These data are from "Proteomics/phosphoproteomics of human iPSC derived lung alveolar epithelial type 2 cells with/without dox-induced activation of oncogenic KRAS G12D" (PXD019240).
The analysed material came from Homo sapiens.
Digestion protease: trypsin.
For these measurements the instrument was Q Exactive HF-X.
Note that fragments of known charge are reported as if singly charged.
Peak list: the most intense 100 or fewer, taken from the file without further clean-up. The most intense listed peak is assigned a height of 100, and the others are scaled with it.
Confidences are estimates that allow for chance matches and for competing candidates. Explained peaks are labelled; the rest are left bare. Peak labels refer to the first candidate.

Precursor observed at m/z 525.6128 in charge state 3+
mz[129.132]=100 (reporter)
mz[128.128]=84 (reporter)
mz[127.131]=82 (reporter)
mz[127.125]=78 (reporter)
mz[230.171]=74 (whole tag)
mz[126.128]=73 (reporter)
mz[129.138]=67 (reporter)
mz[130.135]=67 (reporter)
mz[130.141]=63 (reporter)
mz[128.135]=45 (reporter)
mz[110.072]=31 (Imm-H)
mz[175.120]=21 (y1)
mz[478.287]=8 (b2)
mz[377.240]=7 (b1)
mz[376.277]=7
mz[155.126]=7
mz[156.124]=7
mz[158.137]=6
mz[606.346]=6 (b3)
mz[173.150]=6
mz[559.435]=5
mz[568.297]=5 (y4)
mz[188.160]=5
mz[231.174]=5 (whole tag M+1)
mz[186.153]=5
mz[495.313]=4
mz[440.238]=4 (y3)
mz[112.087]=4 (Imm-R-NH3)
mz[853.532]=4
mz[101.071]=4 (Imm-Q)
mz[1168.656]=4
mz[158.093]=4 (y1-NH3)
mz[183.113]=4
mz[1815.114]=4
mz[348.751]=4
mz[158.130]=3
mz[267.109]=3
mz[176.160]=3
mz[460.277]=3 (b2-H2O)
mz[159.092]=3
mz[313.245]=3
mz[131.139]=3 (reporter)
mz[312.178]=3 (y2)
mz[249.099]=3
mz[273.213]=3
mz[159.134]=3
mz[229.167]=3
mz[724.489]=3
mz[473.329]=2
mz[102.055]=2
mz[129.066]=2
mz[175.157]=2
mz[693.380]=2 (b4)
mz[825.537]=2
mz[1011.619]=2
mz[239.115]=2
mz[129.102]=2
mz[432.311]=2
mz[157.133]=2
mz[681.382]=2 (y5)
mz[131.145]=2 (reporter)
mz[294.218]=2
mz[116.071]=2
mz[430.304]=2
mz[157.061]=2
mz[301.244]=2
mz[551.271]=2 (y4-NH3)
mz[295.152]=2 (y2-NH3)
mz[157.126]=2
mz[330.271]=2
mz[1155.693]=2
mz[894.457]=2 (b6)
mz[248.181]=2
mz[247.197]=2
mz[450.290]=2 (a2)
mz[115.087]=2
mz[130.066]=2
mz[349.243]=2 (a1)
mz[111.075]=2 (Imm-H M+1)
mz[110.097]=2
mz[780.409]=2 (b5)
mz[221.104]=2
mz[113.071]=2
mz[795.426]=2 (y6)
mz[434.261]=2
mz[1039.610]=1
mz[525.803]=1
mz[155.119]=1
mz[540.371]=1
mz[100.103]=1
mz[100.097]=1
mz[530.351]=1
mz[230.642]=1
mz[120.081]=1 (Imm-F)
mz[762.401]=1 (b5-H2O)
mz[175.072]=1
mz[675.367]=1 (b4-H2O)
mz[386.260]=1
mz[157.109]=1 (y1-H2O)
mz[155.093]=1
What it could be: {"(tmt)-FTQSSNLQQHR": "99%"}
Mods: a TMT 6/10/11-plex tag on the N-terminus
Elemental formula: C64[13C]4H108N21[15N]O21
Calculated monoisotopic mass: 1573.8164 Da
Precursor error: +0.1 ppm
Matched intensity: 84%
Species: Homo sapiens
Observed mass: 1573.817 Da
Residues whose order the peaks leave open: none